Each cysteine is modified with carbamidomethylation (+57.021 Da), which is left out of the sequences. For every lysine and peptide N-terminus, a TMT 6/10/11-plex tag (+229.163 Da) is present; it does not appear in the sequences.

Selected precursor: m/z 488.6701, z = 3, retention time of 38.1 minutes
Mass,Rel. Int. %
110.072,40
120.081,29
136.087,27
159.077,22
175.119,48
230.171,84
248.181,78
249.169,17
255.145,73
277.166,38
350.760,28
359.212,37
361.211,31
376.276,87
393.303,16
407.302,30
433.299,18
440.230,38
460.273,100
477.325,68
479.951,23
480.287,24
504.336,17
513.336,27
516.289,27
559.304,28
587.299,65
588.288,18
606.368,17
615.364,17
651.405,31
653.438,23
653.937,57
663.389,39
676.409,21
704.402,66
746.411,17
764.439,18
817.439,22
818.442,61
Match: KIIGAFK
Conf.: high
Modifications: only the fixed ones; Molecular formula: C62[13C]12H125N12[15N]3O14; Mass error: +2.8 ppm; Matched intensity: 19%; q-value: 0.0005; Neutral mass: 1462.988 Da
Annotation: 376.276 [y1], 230.171 [tag ion], 651.405 [y4], 407.302 [b3^2+], 120.081 [immonium F], 350.760 [b2^2+]

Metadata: Species: Rattus norvegicus. Sample conditions: material: adenohypophysis; multiplexed conditions: negative control and GnRH (gonadorelin) treated. The sample was digested using trypsin. Recorded with HCD fragmentation (instrument: Q Exactive HF).